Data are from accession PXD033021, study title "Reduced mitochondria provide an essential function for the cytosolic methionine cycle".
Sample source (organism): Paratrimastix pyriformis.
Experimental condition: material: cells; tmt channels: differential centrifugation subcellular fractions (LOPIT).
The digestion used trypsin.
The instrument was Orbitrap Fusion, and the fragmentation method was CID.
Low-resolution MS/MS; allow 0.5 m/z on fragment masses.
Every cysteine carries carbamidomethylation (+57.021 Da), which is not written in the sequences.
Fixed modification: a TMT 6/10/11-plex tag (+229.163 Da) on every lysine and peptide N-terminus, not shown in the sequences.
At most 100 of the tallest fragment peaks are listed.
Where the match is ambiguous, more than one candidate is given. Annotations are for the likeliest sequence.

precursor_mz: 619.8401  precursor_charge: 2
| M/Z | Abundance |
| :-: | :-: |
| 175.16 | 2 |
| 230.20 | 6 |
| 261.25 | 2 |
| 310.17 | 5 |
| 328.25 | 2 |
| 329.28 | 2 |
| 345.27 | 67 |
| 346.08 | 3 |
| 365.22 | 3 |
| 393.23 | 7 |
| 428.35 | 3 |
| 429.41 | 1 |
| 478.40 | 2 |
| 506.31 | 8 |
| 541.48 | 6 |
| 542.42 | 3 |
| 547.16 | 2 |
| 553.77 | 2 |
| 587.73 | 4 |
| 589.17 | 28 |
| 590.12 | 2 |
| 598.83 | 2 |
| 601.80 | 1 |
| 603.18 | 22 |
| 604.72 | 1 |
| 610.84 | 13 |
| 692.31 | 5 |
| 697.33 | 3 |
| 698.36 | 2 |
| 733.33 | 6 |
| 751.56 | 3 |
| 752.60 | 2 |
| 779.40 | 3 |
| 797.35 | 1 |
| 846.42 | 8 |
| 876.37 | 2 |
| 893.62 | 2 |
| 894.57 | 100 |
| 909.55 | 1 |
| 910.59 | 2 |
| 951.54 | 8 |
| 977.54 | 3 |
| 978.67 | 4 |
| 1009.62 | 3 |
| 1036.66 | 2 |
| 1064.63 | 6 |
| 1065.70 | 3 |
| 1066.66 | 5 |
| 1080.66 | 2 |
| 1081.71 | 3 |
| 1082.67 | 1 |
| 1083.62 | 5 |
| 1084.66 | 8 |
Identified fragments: b5 = 894.57; y3 = 345.27; precursor-H2O²⁺ = 610.84; b6 = 951.54; y7 = 846.42; b2 = 506.31; b1 = 393.23; b7 = 1064.63; y6 = 733.33; b3 = 692.31; b4 = 779.40; a1 = 365.22; b7 iso1 = 1065.70; y5 = 547.16; y1 = 175.16
Hits:
  YIWSN(deam)GIR, very strong, 99%
Modifications: deamidation on N5; Mass error: -0.1 ppm; Backbone bonds with an ion: 7 of 7; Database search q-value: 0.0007; Taxon: Paratrimastix pyriformis; Precursor neutral mass: 1237.666 Da; Order not fixed by the main ion series: none